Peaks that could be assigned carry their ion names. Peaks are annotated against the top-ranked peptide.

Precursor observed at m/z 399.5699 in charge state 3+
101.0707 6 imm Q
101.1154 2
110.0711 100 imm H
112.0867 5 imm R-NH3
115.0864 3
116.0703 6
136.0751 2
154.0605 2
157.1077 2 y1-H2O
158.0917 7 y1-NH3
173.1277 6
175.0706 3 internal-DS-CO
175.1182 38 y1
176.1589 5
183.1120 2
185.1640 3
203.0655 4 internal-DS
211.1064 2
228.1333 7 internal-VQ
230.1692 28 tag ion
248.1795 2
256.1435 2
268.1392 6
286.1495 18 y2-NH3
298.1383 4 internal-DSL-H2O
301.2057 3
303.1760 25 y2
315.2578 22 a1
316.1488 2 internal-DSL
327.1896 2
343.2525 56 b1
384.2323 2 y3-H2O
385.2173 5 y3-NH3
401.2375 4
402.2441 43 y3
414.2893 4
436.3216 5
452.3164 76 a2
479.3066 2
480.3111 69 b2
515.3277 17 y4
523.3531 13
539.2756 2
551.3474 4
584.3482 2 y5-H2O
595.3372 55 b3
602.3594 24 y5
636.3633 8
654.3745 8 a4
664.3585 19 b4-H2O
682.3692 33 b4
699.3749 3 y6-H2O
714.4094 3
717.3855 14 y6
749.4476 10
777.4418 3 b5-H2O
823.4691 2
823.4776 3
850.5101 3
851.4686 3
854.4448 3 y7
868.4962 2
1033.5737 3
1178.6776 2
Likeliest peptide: (tmt)-IHDSLVQR
Chance of being right: 0.99
Other candidates: none close
Formula: C49[13C]4H90N15[15N]O15
Precursor mass error: +0.2 ppm
Intensity explained: 85%
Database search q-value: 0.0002
From protein: COMM domain-containing protein 1 (NEMVEDRAFT_v1g222319, A7T4R6)
Protein's organism: Nematostella vectensis
Neutral mass: 1195.688 Da

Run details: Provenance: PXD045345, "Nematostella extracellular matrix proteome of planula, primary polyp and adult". Material from Nematostella vectensis was analysed. Sample conditions: material: decellularized mesoglea (extracellular matrix). Protein digestion was performed with trypsin. The measurements were made on Q Exactive.